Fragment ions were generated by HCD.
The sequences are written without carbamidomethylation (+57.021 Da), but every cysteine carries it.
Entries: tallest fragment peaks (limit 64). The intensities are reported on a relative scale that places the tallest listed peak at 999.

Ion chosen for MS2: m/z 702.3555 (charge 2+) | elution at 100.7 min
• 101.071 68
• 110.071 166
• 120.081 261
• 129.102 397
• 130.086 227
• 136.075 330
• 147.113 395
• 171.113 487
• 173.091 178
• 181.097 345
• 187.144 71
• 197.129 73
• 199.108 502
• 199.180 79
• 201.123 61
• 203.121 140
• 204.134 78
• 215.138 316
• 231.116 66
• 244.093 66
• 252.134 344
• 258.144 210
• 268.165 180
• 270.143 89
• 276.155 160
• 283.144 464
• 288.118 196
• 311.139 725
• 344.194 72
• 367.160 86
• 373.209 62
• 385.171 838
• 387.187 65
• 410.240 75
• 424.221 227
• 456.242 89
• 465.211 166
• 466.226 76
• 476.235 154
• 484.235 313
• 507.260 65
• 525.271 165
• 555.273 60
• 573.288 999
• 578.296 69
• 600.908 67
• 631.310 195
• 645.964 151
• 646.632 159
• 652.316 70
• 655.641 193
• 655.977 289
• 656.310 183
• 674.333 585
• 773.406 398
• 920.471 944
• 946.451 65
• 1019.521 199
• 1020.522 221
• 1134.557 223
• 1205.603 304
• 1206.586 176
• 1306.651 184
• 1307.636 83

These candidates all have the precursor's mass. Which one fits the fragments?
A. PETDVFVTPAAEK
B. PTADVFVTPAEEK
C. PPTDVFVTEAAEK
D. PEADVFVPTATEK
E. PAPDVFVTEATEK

B, sequence PTADVFVTPAEEK. Count of matched b and y ions: 3 for A, 15 for B, 3 for C, 4 for D and 3 for E.

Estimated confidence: confident
Peaks accounted for:
147.113 → y(1)
276.155 → y(2)
476.235 → y(4)
573.288 → y(5)
674.333 → y(6)
773.406 → y(7)
920.471 → y(8)
1134.557 → y(10)
1205.603 → y(11)
1306.651 → y(12)
199.108 → b(2)
270.143 → b(3)
385.171 → b(4)
484.235 → b(5)
631.310 → b(6)
129.102 → y(1)-H2O
130.086 → y(1)-NH3
258.144 → y(2)-H2O
387.187 → y(3)-H2O
555.273 → y(5)-H2O
181.097 → b(2)-H2O
252.134 → b(3)-H2O
367.160 → b(4)-H2O
466.226 → b(5)-H2O
171.113 → a(2)
456.242 → a(5)
173.091 → TA internal
201.123 → VT internal
288.118 → TAD internal
120.081 → Imm-F